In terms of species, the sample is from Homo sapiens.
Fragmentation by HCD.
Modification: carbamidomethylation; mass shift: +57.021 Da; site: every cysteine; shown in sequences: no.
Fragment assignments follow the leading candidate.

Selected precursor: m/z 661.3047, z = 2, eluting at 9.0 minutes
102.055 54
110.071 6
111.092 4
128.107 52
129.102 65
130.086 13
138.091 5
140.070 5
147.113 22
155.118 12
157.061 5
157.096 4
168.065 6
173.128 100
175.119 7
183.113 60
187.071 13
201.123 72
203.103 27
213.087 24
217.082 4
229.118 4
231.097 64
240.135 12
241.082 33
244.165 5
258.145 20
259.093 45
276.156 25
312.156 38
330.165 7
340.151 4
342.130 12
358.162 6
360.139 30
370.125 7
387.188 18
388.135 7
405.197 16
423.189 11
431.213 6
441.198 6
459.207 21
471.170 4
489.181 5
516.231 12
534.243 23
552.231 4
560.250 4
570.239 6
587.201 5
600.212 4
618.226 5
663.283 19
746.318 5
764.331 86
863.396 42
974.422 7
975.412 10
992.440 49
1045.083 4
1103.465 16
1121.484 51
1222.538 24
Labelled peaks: Imm-E (102.055) | y1-H2O (129.102) | y1-NH3 (130.086) | y1 (147.113) | a2 (173.128) | b2-H2O (183.113) | b2 (201.123) | internal-TE-CO (203.103) | internal-TE-H2O (213.087) | internal-EV (229.118) | internal-TE (231.097) | internal-EE-H2O (241.082) | y2-H2O (258.145) | internal-EE (259.093) | y2 (276.156) | b3-H2O (312.156) | b3 (330.165) | internal-EEV-H2O (340.151) | internal-TEE-H2O (342.130) | internal-EEV (358.162) | internal-TEE (360.139) | internal-EEE-H2O (370.125) | y3-H2O (387.188) | internal-EEE (388.135) | y3 (405.197) | a4 (431.213) | b4-H2O (441.198) | b4 (459.207) | internal-TEEE (489.181) | y4-H2O (516.231) | y4 (534.243) | y5 (663.283) | y6-H2O (746.318) | y6 (764.331) | y7 (863.396) | y8-H2O (974.422) | y8-NH3 (975.412) | y8 (992.440) | y9-H2O (1103.465) | y9 (1121.484) | y10 (1222.538)
Ranked matches:
* VTEEVTEEEEK (0.99)
Modified residues: none; Formula: C54H88N12O26; Calculated mass: 1320.5933 Da; Error: +1.2 ppm; Share of listed intensity explained: 86%; Cleavages seen: 10 of 10; Source protein: Neurofilament heavy polypeptide (NEFH, P12036); Order taken from the database: none